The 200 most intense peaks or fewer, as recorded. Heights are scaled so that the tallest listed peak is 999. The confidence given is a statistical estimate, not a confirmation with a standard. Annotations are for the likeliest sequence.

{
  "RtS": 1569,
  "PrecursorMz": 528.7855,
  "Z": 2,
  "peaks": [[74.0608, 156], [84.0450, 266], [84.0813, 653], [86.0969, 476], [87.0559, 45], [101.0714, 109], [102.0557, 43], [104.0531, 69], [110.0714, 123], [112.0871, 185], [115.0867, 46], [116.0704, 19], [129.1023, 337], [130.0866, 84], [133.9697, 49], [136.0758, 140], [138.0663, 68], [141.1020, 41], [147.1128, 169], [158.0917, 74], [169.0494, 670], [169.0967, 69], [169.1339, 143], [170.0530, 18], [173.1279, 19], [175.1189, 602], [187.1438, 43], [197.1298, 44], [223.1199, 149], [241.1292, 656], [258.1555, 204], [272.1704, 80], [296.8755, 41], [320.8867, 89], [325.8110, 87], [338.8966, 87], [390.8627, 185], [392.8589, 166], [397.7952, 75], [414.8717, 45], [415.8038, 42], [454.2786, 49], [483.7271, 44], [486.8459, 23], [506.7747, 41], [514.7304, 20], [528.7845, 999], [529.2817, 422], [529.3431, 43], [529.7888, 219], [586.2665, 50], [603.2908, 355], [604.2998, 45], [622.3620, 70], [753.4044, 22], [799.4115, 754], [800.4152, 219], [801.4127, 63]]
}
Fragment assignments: 175.12 = y1 +R; 603.29 = y5; 799.41 = y7 +PV; 258.16 = b2 +TR; 454.28 = b4 +PV; 622.36 = b6 +PA; 753.40 = b7 +M; 158.09 = y1-NH3; 586.27 = y5-NH3; 241.13 = b2-NH3; 74.06 = a1; 528.78 = prec++; 84.05 = immonium E-H2O; 102.06 = immonium E; 104.05 = immonium M; 112.09 = immonium R-NH3; 529.28 = prec++ isotope; 604.30 = y5 isotope; 800.42 = y7 isotope; 801.41 = y7 2nd isotope
Candidates: {"TRPVPAMER": "firm, 99%"}
Monoisotopic mass: 1055.5546 Da | Share of listed intensity explained: 52% | Bonds covered: 5 of 8 | Observed mass: 1055.556 Da

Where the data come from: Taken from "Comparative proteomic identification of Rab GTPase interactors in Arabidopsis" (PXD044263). The sample comes from Arabidopsis thaliana. Liquid-grown seedling roots treated with NAA; DTSSP crosslinking, microsome solubilisation in CHAPS, anti-GFP magnetic bead co-IP; short SDS-PAGE, in-gel trypsin digestion; C18 nanoLC 60 min gradient, Q Exactive HF, top-12 HCD. Sample conditions: strain: Col-0; material: roots; treatment: naphthyl acetic acid; dose: 5 µM; time: 3 days after treatment (17 days growth); medium: 0.3x Murashige and Skoog, 1% sucrose, liquid; extract: anti-GFP co-immunoprecipitation of crosslinked microsomes. Proteins were proteolysed with trypsin.